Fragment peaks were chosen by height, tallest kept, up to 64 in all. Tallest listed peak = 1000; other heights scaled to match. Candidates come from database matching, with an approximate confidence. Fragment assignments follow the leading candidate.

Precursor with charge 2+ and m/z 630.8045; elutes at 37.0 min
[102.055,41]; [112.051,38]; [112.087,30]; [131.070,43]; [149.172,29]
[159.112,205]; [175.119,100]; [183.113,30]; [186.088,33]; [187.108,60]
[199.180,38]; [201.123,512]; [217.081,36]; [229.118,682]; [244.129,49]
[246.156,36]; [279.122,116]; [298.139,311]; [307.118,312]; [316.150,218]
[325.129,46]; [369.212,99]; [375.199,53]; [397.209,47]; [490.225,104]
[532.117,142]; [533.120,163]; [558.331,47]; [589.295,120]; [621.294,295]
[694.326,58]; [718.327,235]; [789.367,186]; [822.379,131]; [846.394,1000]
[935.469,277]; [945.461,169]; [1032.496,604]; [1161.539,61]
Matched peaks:
* 175.12 = y1
* 246.16 = y2
* 375.20 = y3
* 490.23 = y4
* 589.30 = y5
* 789.37 = y7
* 846.39 = y8
* 945.46 = y9
* 1032.50 = y10
* 1161.54 = y11
* 229.12 = b2
* 316.15 = b3
* 298.14 = b3-H2O
* 397.21 = b4-H2O
* 201.12 = a2
* 159.11 = internal-SV-CO
* 187.11 = internal-SV
* 217.08 = internal-ES
* 244.13 = internal-SVG
* 102.06 = Imm-E
* 112.09 = Imm-R-NH3
Plausible peptides: {"VESVGAEVDEAR": "99%"}
Theoretical neutral mass: 1259.5994 Da
Mass error: -3.9 ppm
Intensity explained: 68%
Bonds covered: 10 of 11
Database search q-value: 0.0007
Protein: Large ribosomal subunit protein P2B (RPP2B, P02400)
Precursor neutral mass: 1259.594 Da

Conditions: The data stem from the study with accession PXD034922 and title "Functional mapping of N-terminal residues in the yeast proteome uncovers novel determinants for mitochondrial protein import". Source organism: Saccharomyces cerevisiae. Sample conditions: strain: BY4741; material: cells; genotype: MAK3-protein A tagged; treatment: bait Mak3p (NatC); extract: IgG affinity purification of translating ribosomes (sel-TRAP). The digest was prepared with trypsin. The peptide ions were fragmented by HCD; the mass spectrometer was Q Exactive.